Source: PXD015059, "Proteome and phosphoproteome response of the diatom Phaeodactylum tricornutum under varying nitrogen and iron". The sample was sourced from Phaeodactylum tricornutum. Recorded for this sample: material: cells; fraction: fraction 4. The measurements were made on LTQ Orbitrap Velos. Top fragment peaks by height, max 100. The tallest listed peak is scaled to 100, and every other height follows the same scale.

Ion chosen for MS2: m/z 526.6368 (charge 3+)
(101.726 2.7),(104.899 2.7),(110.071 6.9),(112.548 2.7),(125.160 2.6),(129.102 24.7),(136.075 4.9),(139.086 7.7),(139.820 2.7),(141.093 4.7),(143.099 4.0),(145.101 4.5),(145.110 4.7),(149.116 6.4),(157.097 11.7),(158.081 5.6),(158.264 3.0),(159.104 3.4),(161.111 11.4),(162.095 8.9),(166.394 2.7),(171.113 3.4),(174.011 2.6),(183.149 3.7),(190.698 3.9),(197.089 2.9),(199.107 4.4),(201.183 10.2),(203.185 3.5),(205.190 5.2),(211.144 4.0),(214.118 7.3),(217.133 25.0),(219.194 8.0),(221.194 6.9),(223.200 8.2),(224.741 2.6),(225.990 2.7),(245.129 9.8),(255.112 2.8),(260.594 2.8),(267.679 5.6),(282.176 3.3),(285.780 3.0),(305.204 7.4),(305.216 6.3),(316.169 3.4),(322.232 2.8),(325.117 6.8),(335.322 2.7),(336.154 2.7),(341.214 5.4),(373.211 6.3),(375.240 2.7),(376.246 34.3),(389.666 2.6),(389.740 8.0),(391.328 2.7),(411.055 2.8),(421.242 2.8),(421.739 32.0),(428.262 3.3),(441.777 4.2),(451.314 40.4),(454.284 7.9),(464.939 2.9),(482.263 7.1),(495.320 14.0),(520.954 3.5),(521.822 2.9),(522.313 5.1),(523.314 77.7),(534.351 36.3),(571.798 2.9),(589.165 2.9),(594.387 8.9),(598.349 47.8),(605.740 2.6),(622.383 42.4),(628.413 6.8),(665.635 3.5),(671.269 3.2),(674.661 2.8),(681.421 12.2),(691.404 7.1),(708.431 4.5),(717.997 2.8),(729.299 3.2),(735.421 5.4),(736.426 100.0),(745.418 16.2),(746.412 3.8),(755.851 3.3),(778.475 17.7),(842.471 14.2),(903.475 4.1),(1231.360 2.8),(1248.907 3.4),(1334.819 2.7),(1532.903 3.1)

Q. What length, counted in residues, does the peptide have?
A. Peptide length = 8 residues.

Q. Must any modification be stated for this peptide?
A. Yes, the peptide is modified: an iTRAQ 8-plex tag on the N-terminus, oxidation on M7 and an iTRAQ 8-plex tag on K8.

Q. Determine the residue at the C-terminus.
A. K (lysine).

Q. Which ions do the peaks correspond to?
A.
y1 +K(itraq8) 451.314
y2 +M(ox) 598.349
y3 +F 745.418
y3^2 373.211
y4 +P 842.471
y4^2 421.739
b1 +(itraq8)-A 376.246
b2 +F 523.314
b3 +V 622.383
b4 +N 736.426
y2-CH4SO 534.351
y3-CH4SO 681.421
y3-CH4SO^2 341.214
y4-CH4SO 778.475
y4-CH4SO^2 389.740
a2 495.320
a3 594.387
a4 708.431
precursor-NH3^3 520.954
internal VN 214.118
internal PF-CO 217.133
internal PF 245.129
tag ion 305.216
y3+i 746.412

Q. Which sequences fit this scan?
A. (itraq8)-AFVNPFM(ox)K(itraq8)
Chance of being right: 99%

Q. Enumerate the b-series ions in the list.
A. b1, b2, b3 and b4.

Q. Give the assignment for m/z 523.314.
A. For m/z 523.314, the assignment is b2: the first 2 residues (AF), charge 1+.

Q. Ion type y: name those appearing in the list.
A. y1, y2, y3 and y4.